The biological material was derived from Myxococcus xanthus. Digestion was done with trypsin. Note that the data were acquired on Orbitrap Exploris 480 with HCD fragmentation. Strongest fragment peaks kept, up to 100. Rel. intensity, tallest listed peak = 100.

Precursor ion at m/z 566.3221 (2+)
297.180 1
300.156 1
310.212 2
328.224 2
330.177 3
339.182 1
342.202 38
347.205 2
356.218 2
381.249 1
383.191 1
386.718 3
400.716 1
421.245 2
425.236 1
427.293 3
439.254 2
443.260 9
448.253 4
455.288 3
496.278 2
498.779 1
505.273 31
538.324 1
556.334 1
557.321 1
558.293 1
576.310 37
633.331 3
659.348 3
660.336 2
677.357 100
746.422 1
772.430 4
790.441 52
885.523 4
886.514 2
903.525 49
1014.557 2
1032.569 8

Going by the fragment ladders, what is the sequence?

The precursor at m/z 566.3221, charge 2+, has a neutral mass of 1130.630 Da.

y ions read from the C-terminal end; the starting point is water plus a proton (19.018):
y? 347.205: +328.187 = a gap (residues unknown)
y? 448.253: +101.048 = T
y? 505.273: +57.020 = G
y? 576.310: +71.037 = A
y? 677.357: +101.047 = T
y? 790.441: +113.084 = L/I
y? 903.525: +113.084 = L/I
y? 1032.569: +129.044 = E
Remaining mass between the last y ion and MH+: 99.07 = V

Stepping through the b ions from the N-terminus, beginning from a proton (1.007):
b? 342.202: +341.195 = a gap (residues unknown)
b? 455.288: +113.086 = L/I
b? 556.334: +101.046 = T

Result: VELLTAGT<328.187>, incomplete where a mass is shown. L = Leu or Ile.

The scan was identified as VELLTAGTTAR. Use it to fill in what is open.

328.187 = TAR (calculated 328.186)
The peptide's calculated mass is 1130.630 Da.

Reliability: high, 99%
Fragment annotation: 347.205 [y3] | 448.253 [y4] | 505.273 [y5] | 576.310 [y6] | 677.357 [y7] | 339.182 [y7++] | 790.441 [y8] | 903.525 [y9] | 1032.569 [y10] | 342.202 [b3] | 455.288 [b4] | 556.334 [b5] | 330.177 [y3-NH3] | 659.348 [y7-H2O] | 660.336 [y7-NH3] | 772.430 [y8-H2O] | 386.718 [y8-H2O++] | 885.523 [y9-H2O] | 443.260 [y9-H2O++] | 1014.557 [y10-H2O] | 538.324 [b5-H2O] | 427.293 [a4] | 557.321 [precursor-H2O++] | 310.212 [LLT-H2O internal] | 328.224 [LLT internal] | 356.218 [ELL internal]